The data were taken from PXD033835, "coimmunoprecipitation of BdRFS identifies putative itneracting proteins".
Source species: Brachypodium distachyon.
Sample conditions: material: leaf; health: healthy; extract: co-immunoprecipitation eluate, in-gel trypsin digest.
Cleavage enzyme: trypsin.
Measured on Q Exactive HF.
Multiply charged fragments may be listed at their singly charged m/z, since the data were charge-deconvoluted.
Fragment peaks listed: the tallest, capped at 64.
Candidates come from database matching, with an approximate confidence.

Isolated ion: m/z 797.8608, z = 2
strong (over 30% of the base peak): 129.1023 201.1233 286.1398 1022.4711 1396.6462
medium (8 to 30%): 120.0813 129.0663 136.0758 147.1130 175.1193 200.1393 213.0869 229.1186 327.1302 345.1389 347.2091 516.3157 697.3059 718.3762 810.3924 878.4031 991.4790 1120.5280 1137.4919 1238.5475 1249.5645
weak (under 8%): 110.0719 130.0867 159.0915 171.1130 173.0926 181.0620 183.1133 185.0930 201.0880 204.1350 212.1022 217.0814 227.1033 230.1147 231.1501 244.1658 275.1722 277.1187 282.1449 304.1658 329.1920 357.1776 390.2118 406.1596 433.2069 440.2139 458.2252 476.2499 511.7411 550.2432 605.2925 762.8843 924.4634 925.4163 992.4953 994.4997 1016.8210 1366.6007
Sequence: DIGATDPDIFC(+57.02)TNR
Assignment confidence: 0.99
Molecular formula: C66H103N19O25S | Precursor mass error: -1.4 ppm | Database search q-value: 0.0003 | Source protein: Beta-amylase (BRADI_1g25440v3, I1GTP8) | Position in protein: 111-124 | Measured neutral mass: 1593.707 Da
Fragment annotation: y8 (1022.47), a2 (201.12), b3 (286.14), y5 (697.31), y1 (175.12), b2 (229.12), y6 (810.39), int GATD (345.14), y9 (1137.49), y10 (1238.55), imm(F) (120.08), y8++ (511.74), int GAT (230.11), y4 (550.24), y12 (1366.60), b4 (357.18), b5 (458.23), b5-H2O (440.21), int GAT-H2O (212.10), y7 (925.42), y3 (390.21)